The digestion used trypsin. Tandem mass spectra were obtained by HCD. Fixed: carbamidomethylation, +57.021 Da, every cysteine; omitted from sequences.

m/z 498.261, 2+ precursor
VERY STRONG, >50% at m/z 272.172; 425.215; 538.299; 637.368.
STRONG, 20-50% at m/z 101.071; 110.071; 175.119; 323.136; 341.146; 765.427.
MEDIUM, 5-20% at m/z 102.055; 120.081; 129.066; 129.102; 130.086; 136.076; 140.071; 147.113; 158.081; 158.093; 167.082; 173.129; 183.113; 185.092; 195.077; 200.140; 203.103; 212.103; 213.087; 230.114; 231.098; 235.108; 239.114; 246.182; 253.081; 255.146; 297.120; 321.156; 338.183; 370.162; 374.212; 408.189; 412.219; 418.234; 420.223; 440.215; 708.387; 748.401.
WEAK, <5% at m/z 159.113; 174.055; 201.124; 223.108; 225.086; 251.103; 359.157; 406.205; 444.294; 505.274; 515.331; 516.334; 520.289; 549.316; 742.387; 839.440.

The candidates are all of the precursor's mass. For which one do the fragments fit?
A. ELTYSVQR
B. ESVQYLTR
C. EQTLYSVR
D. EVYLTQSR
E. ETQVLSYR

ETQVLSYR, option E.

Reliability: 0.99
What each peak is: Q immonium (101.07), a1 (102.06), Y immonium (136.08), y1-NH3 (158.09), int(LS-CO) (173.13), y1 (175.12), int(LS-H2O) (183.11), int(LS) (201.12), a2 (203.10), int(TQ-H2O) (212.10), b2-H2O (213.09), int(SY-CO) (223.11), int(TQ) (230.11), b2 (231.10), int(SY) (251.10), y2-NH3 (321.16), y2 (338.18), b3-H2O (341.15), b3 (359.16), y6-H2O++ (374.21), y3-NH3 (408.19), y3 (425.22), b4-H2O (440.22), y4-H2O (520.29), y4 (538.30), y5 (637.37), y6-NH3 (748.40), y6 (765.43)